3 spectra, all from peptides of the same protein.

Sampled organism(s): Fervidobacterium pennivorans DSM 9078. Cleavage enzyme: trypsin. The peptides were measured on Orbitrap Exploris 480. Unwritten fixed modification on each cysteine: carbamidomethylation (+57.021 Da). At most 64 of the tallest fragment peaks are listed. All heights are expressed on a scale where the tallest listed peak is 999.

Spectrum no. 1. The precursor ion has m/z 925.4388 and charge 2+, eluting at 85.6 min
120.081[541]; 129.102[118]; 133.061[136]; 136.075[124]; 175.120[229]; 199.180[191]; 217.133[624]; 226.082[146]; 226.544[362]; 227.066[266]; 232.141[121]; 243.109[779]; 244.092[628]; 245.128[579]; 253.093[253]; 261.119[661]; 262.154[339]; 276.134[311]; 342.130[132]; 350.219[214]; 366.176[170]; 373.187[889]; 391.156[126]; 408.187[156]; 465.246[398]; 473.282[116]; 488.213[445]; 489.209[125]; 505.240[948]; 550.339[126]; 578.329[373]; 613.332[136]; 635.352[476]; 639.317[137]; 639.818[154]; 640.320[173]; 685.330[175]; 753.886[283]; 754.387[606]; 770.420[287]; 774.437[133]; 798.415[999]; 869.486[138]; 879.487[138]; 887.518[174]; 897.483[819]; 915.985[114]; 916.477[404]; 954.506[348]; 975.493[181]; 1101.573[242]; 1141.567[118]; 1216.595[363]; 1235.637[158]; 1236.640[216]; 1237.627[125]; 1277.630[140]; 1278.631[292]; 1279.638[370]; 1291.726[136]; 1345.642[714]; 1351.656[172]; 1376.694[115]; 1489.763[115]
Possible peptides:
* VLHDLGYVGFDEPFQN 0.99
Fragment matches: 133.061 [y1], 261.119 [y2], 408.187 [y3], 505.240 [y4], 350.219 [b3], 465.246 [b4], 578.329 [b5], 635.352 [b6], 798.415 [b7], 897.483 [b8], 954.506 [b9], 1101.573 [b10], 1216.595 [b11], 1345.642 [b12], 243.109 [y2-18], 244.092 [y2-17], 488.213 [y4-17], 550.339 [a5], 770.420 [a7], 869.486 [a8], 217.133 [PF-28 internal], 245.128 [PF internal], 253.093 [HD internal], 276.134 [FQ internal], 342.130 [DEP internal], 366.176 [LHD internal], 373.187 [PFQ internal], 120.081 [imm(F)], 136.075 [imm(Y)]

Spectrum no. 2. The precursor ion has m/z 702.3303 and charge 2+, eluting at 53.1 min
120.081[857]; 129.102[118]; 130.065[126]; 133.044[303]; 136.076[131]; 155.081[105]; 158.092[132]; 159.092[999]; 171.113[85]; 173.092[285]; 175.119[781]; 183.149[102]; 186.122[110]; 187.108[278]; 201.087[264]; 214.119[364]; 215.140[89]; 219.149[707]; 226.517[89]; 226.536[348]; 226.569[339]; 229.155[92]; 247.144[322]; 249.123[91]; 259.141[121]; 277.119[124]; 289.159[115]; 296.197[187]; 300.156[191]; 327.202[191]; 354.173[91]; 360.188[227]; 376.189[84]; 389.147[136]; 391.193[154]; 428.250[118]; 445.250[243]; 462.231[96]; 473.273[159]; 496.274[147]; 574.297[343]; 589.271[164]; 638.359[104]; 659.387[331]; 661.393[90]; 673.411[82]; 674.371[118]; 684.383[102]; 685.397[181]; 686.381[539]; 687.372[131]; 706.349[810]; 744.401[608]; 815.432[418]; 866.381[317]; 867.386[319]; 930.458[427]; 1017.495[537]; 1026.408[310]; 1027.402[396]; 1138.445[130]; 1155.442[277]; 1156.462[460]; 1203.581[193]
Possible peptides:
* AEWSDAGIEGVNR 0.99
Fragment matches: 175.119 [y1], 289.159 [y2], 445.250 [y4], 574.297 [y5], 687.372 [y6], 744.401 [y7], 815.432 [y8], 930.458 [y9], 1017.495 [y10], 1203.581 [y11], 201.087 [b2], 158.092 [y1-17], 173.092 [a2], 300.156 [GIE internal], 389.147 [WSD internal], 159.092 [imm(W)]

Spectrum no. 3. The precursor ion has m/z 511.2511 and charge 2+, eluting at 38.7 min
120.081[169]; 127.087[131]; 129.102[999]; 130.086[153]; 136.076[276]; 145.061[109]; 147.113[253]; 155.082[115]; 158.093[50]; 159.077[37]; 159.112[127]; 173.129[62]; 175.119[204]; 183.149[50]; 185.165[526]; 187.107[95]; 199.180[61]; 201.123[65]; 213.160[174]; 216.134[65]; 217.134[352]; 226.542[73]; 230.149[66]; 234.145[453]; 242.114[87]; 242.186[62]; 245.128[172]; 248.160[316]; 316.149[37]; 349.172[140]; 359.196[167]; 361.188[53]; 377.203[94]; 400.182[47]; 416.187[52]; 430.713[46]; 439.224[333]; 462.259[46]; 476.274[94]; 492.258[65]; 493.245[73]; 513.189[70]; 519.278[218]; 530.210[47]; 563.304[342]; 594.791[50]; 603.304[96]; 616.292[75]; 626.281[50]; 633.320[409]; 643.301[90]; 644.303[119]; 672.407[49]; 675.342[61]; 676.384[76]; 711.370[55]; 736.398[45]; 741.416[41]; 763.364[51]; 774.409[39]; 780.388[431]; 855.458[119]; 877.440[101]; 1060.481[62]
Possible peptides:
* SGPFNGLDSK 0.99
Fragment matches: 147.113 [y1], 234.145 [y2], 349.172 [y3], 462.259 [y4], 519.278 [y5], 633.320 [y6], 780.388 [y7], 877.440 [y8], 439.224 [y8^2+], 145.061 [b2], 242.114 [b3], 129.102 [y1-18], 130.086 [y1-17], 216.134 [y2-18], 616.292 [y6-17], 763.364 [y7-17], 430.713 [y8-17^2+], 316.149 [LDS internal], 400.182 [NGLD internal], 644.303 [PFNGLD internal], 120.081 [imm(F)]

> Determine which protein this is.
Leucine--tRNA ligase (leuS, H9U9L7).

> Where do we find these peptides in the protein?
SGPFNGLDSK (384-393), VLHDLGYVGFDEPFQN (550-565), AEWSDAGIEGVNR (615-627).

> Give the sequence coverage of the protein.
Sequence coverage is 5% (39 of 818 residues).